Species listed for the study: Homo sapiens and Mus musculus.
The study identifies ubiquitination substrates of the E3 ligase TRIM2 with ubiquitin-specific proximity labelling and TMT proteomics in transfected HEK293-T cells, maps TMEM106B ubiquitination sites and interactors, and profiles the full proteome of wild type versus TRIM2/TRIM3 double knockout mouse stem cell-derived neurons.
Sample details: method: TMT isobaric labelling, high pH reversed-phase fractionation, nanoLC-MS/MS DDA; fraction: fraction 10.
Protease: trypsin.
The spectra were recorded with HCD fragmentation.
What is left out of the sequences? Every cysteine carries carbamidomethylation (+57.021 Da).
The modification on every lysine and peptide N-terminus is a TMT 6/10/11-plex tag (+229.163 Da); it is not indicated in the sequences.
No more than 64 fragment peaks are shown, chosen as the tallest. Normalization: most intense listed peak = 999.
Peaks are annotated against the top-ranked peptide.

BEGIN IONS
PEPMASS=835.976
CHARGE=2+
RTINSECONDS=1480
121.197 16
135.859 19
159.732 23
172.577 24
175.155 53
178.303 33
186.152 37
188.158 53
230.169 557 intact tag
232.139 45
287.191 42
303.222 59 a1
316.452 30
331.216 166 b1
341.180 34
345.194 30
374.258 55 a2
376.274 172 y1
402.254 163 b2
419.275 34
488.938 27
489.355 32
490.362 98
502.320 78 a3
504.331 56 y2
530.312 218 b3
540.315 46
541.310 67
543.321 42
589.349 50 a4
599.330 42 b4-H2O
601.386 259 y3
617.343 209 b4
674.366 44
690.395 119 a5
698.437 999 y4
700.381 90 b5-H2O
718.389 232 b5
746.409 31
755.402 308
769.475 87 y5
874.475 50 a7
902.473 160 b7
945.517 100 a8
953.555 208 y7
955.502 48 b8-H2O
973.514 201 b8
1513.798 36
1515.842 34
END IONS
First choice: TAQSTPSAPPQK, 0.99
Modified residues: only the fixed ones; Formula: C67[13C]8H125N17[15N]2O23; Calculated monoisotopic mass: 1669.9405 Da; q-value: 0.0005